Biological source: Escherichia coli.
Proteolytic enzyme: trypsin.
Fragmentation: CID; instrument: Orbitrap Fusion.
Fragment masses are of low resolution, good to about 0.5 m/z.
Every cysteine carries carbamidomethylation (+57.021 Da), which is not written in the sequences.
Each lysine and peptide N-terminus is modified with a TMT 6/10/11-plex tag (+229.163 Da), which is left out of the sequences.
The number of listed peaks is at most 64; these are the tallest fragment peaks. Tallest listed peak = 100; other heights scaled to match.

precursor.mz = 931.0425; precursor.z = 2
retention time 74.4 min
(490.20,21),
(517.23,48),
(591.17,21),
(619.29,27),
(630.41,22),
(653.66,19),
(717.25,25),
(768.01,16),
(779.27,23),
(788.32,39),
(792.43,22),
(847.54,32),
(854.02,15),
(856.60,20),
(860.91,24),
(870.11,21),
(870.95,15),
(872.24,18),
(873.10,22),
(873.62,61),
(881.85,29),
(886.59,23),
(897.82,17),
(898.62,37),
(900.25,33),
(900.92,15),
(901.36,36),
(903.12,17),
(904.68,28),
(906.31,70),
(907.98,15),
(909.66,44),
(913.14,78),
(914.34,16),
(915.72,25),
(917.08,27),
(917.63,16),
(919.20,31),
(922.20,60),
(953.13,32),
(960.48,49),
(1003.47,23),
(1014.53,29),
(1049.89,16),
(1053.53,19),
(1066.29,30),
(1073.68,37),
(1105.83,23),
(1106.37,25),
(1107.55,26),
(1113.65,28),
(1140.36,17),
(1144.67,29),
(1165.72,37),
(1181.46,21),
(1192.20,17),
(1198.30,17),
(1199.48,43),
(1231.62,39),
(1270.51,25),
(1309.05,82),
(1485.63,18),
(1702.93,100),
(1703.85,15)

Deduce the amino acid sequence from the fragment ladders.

The precursor m/z of 931.0425 at charge 2+ translates to a neutral mass of 1860.070 Da.

With water plus a proton (19.018) as the starting point, the y ladder from the C-terminus reads:
y(n) 490.20: +471.18 = a gap consistent with K(+229.16) + N
y(n) 619.29: +129.09 = E
y(n) 847.54: +228.25 = a gap consistent with D + L/I, or E + V, or M + P, or N + N
y(n) 960.48: +112.94 = L/I
y(n) 1073.68: +113.20 = L/I
y(n) 1144.67: +70.99 = A
y(n) 1231.62: +86.95 = S
From the last y ion to the whole peptide (MH+): 629.46 = an open gap

b ladder from the N-terminus, baseline proton = 1.007:
b(n) 517.23: +516.22 = a gap consistent with M + R, or T + W, after taking off the terminal +229.16
b(n) 630.41: +113.18 = L/I
b(n) 717.25: +86.84 = S
b(n) 788.32: +71.07 = A
b(n) 901.36: +113.04 = L/I
b(n) 1014.53: +113.17 = L/I
b(n) 1113.65: +99.12 = V
b(n) 1485.63: +371.98 = a mass that would fit W + W
Delta mass, final b ion to full peptide (MH+ minus water): 357.44 = K(+229.16)

b 1113.65 plus y 619.29 differs from the neutral mass plus two protons by 129.14 = E
b 1485.63 plus y 490.20 differs from the neutral mass plus two protons by 113.75 = a mass that would fit N, or G + G

What the steps support is <516.22>LSALLVEE<113.75>K; they leave the rest open. Leu and Ile weigh the same, so both are written L.

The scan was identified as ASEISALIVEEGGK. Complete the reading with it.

516.22 = (tmt)-ASE (calculated 516.275)
113.75 = GG (calculated 114.043)
Whole peptide: calculated 1860.061 Da, measured 1860.070.

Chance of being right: 99%
Fragment ions: y3 490.20; b3 517.23; y4 619.29; b4 630.41; b5 717.25; b6 788.32; y6 847.54; b7 901.36; parent-H2O++ 922.20; y7 960.48; b8 1014.53; y8 1073.68; b9 1113.65; y9 1144.67; y10 1231.62; b13 1485.63